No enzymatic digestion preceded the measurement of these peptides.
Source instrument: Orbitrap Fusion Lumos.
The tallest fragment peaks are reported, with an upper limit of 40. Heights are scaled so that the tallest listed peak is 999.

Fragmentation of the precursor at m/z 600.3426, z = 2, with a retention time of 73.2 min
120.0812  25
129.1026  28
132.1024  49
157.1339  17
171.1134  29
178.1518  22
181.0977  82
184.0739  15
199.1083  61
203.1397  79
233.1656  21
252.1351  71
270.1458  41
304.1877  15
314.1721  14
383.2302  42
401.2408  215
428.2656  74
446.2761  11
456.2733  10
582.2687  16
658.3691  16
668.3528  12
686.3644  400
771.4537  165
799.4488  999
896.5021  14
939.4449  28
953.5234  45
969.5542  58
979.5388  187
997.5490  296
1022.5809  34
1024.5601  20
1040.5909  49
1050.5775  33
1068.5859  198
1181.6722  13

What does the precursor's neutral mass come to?
M = (m/z − 1.00728) × 2 = 1198.671 Da.

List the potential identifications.
RLWTEIPTAI (99%)

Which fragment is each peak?
y1 132.1024
internal PT-CO 171.1134
internal PT-H2O 181.0977
internal PT 199.1083
y2 203.1397
internal PTA-H2O 252.1351
internal PTA 270.1458
y3 304.1877
y4-H2O 383.2302
y4 401.2408
b3 456.2733
a5 658.3691
b5-H2O 668.3528
b5 686.3644
a6 771.4537
b6 799.4488
b7 896.5021
a8 969.5542
b8-H2O 979.5388
b8 997.5490
a9 1040.5909
b9-H2O 1050.5775
b9 1068.5859

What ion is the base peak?
m/z 799.4488 is due to b6, that is, the first 6 residues (RLWTEI), charge 1+.

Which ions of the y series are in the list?
y1, y2, y3 and y4.

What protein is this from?
Inositol 1,4,5-trisphosphate-gated calcium channel ITPR3 (ITPR3, Q14573), residues 801 to 810.

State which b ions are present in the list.
b3, b5, b6, b7, b8 and b9.